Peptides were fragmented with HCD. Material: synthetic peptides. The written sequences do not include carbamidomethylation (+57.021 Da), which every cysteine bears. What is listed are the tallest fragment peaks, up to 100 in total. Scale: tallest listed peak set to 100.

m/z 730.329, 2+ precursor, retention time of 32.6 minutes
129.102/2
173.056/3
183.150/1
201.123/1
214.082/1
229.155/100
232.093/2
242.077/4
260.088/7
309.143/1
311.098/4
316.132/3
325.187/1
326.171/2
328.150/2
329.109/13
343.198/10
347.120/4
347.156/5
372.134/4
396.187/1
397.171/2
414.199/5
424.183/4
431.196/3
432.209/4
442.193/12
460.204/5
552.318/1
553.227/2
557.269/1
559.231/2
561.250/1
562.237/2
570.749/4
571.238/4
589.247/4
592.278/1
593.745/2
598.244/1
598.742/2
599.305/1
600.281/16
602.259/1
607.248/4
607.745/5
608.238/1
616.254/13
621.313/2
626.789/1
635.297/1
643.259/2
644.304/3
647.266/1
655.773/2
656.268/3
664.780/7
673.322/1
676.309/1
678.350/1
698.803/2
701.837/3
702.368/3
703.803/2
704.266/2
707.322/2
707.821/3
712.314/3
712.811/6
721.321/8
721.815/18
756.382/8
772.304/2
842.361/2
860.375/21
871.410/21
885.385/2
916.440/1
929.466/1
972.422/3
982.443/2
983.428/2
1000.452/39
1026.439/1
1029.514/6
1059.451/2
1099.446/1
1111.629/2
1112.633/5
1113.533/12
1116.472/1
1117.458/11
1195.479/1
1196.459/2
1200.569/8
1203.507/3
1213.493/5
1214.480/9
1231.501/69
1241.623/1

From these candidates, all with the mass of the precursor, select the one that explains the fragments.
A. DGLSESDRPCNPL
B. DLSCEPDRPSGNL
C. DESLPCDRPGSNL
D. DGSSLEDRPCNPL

The answer is D.

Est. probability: 0.99
What each peak is: y2 = 229.155, b11 = 1231.501, y8 = 1000.452, y7 = 871.410, b8 = 860.375, prec-NH3^2+ = 721.815, y5 = 600.281, b4-H2O = 329.109, b11^2+ = 616.254, y9 = 1113.533, b5-H2O = 442.193, b10 = 1117.458, y3 = 343.198, b11-NH3 = 1214.480, y6 = 756.382, prec-H2O^2+ = 721.321, y10 = 1200.569, b12^2+ = 664.780, b3 = 260.088, b11-H2O = 1213.493, b11-NH3^2+ = 607.745, b5 = 460.204, b11-H2O^2+ = 607.248, a5 = 432.209, b6 = 589.247, b4 = 347.120, b3-H2O = 242.077, b6-H2O = 571.238, int. PCN = 372.134, b12-NH3^2+ = 656.268, b2 = 173.056, y11^2+ = 644.304, a11 = 1203.507, a3 = 232.093, y3-NH3 = 326.171, b8-H2O = 842.361, b12-H2O^2+ = 655.773, b10^2+ = 559.231, y8-NH3 = 983.428, y8-H2O = 982.443, y3-H2O = 325.187, y9^2+ = 557.269, int. SL = 201.123, b10-H2O = 1099.446, y11-H2O^2+ = 635.297, y10-NH3^2+ = 592.278, a6 = 561.250